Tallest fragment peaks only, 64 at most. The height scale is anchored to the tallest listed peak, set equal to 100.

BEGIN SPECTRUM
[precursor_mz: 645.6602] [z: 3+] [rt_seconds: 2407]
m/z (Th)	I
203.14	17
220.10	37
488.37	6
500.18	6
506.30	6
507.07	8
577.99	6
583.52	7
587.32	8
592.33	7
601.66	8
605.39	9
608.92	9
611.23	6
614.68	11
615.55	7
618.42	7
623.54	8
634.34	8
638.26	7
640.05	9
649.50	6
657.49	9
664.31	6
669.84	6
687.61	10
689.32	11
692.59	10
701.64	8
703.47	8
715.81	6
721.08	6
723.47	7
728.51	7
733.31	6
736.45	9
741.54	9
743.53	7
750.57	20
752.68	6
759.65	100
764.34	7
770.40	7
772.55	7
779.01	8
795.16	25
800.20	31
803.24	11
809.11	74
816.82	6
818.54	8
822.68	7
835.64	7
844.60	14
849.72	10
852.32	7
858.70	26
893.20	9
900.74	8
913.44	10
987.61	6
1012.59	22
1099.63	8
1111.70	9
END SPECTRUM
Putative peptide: IETRDGKLVSESSDVVSN - very strong
PTMs: none | Elemental formula: C79H135N23O33 | Share of listed intensity explained: 50% | Protein match: Keratin, type II cytoskeletal 8 (LOC110071118, A0A6J0SDP8) | Location: 462-479 | Organism: Pogona vitticeps | Measured neutral mass: 1933.959 Da
Annotation: y2-NH3 203.14; y2 220.10; b4 500.18; b11^2 614.68; prec-H2O^3 640.05; y7-H2O 689.32; b14-H2O^2 750.57; b14^2 759.65; b7 or b15-H2O^2 800.20; b15^2 809.11; b16^2 858.70; b17-H2O^2 893.20; b8 913.44; b9 1012.59; b10 1099.63

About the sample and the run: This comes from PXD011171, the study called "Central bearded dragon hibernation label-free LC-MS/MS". Sampled organism(s): Pogona vitticeps. The proteins underwent trypsin digestion. Spectra from Orbitrap Fusion Lumos. Expect fragment mass errors of up to 0.5 m/z.